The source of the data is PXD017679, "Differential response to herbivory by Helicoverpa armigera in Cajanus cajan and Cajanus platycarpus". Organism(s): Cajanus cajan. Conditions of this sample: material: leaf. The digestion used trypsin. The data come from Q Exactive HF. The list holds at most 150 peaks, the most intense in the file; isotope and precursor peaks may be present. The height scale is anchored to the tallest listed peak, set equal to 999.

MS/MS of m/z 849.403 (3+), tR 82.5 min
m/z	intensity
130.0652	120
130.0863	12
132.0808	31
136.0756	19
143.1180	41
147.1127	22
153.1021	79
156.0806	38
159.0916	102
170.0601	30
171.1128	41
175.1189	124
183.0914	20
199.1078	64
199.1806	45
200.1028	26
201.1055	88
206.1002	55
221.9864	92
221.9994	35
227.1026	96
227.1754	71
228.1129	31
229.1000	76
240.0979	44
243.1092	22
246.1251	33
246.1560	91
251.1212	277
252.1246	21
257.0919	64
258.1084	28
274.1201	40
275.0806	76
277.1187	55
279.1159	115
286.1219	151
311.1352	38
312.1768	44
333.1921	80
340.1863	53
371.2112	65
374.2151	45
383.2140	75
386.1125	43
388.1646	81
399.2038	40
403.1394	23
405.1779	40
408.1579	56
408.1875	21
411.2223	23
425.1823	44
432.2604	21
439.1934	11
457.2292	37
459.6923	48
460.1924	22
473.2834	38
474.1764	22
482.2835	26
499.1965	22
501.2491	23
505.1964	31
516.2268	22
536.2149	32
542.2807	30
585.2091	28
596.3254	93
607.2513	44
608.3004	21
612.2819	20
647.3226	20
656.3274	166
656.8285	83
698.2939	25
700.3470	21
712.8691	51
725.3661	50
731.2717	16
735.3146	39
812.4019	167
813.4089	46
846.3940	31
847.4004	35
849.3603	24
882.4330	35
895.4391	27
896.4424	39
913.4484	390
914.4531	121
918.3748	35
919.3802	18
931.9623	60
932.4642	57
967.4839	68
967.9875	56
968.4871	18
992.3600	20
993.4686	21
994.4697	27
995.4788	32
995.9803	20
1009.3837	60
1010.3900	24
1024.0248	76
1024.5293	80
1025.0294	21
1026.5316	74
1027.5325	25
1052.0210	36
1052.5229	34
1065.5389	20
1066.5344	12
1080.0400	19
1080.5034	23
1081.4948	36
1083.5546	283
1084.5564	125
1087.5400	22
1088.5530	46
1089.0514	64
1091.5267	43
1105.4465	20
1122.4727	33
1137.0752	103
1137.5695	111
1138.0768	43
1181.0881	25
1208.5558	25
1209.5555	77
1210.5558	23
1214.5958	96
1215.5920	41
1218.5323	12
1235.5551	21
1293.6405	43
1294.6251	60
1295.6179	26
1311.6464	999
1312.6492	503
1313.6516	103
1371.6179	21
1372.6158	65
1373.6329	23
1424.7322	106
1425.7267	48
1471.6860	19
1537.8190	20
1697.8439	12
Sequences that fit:
1. MFEQAQNC(+57.02)LLPMGITSENVAHR	99%
Modified residues: carbamidomethylation on C8
Elemental formula: C107H172N32O34S3
Matched intensity: 64%
Cleavages seen: 20 of 21
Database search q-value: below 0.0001
Taxon: Cajanus cajan
Residues whose order the peaks leave open: M1-F2
Assigned peaks:
y1	175.1189
y2	312.1768
y3	383.2140
y4	482.2835
y5	596.3254
y6	725.3661
y7	812.4019
y8	913.4484
y8^2+	457.2292
y9	1026.5316
y10	1083.5546
y10^2+	542.2807
y11	1214.5958
y12	1311.6464
y12^2+	656.3274
y13	1424.7322
y13^2+	712.8691
y14	1537.8190
y15	1697.8439
b2	279.1159
b3	408.1579
b4	536.2149
b5	607.2513
b6	735.3146
b8	1009.3837
b9	1122.4727
b10	1235.5551
y8-H2O	895.4391
y10-H2O	1065.5389
y12-H2O	1293.6405
y12-NH3	1294.6251
y12-H2O^2+	647.3226
b8-NH3	992.3600
b9-NH3	1105.4465
b10-NH3	1218.5323
a2	251.1212
int(GI-CO)	143.1180
int(GI)	171.1128
int(LL-CO)	199.1806
int(QA)	200.1028
int(PM-CO)	201.1055
int(LL)	227.1754
int(PM)	229.1000
int(EQ-H2O)	240.0979
int(QN)	243.1092
int(C(+57.02)L-CO)	246.1251
int(EQ)	258.1084
int(C(+57.02)L)	274.1201
int(NC(+57.02))	275.0806
int(FE)	277.1187
int(PMG)	286.1219
int(NC(+57.02)L)	388.1646
int(LPMG)	399.2038
int(QNC(+57.02))	403.1394
int(FEQ)	405.1779
int(AQNC(+57.02))	474.1764
int(NC(+57.02)LL)	501.2491
int(QNC(+57.02)L)	516.2268
a2 13C	252.1246
y12^2+ 13C	656.8285
y7 13C	813.4089
y8 13C	914.4531
b8 13C	1010.3900
y9 13C	1027.5325
y10-H2O 13C	1066.5344
y10 13C	1084.5564
y11 13C	1215.5920
y12-NH3 13C	1295.6179
y12 13C	1312.6492
y12 13C2	1313.6516
y13 13C	1425.7267